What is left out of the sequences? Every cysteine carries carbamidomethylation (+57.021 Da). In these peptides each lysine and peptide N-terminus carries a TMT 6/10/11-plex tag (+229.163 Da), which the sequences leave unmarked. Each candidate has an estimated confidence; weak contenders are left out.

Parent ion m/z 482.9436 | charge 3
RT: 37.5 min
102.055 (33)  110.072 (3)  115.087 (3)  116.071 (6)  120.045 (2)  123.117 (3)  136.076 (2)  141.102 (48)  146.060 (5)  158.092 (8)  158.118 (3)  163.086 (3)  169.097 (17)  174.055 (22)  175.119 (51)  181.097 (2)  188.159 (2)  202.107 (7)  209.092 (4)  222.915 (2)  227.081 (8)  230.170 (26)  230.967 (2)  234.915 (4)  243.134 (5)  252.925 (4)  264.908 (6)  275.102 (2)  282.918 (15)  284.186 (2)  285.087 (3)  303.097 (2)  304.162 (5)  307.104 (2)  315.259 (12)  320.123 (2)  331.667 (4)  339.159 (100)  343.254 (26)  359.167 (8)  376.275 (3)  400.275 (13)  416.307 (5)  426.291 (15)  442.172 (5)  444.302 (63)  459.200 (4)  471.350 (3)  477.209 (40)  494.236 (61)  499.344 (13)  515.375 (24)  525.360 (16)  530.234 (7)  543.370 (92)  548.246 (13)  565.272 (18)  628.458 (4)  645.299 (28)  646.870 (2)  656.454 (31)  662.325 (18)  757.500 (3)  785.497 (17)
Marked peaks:
mz,ion
175.12,y1
304.16,y2
494.24,y3
565.27,y4
662.33,y5
331.67,y5^2
343.25,b1
444.30,b2
543.37,b3
656.45,b4
785.50,b5
158.09,y1-NH3
477.21,y3-NH3
548.25,y4-NH3
645.30,y5-NH3
426.29,b2-H2O
525.36,b3-H2O
315.26,a1
416.31,a2
515.38,a3
628.46,a4
757.50,a5
141.10,internal PA-CO
169.10,internal PA
243.13,internal IE
320.12,internal W[Trp->Kynurenin]E
102.06,immonium E
230.17,intact tag
Putative IDs:
1) LTVIEPAW[Trp->Kynurenin]ER (confidence 0.90)
Mods: oxidation to kynurenine on W8
Chemical formula: C63[13C]4H108N15[15N]O19
Calculated mass: 1445.8081 Da
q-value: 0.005
Protein: Titin (Ttn, A2ASS6)
Position in protein: 9628-9637
Measured neutral mass: 1445.809 Da
Order not shown by the fragments: none

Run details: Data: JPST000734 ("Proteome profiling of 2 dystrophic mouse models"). Sample origin: Mus musculus. Sample conditions: strain: C57BL/6 background; material: tibialis anterior muscle; health: mixed: healthy and Duchenne muscular dystrophy models; multiplexed genotypes: wild type, mdx, mdx52 (3 mice each); fraction: IEF fraction 63. Peptides were generated by digestion with trypsin. MS2 spectra: HCD, acquired on Q Exactive.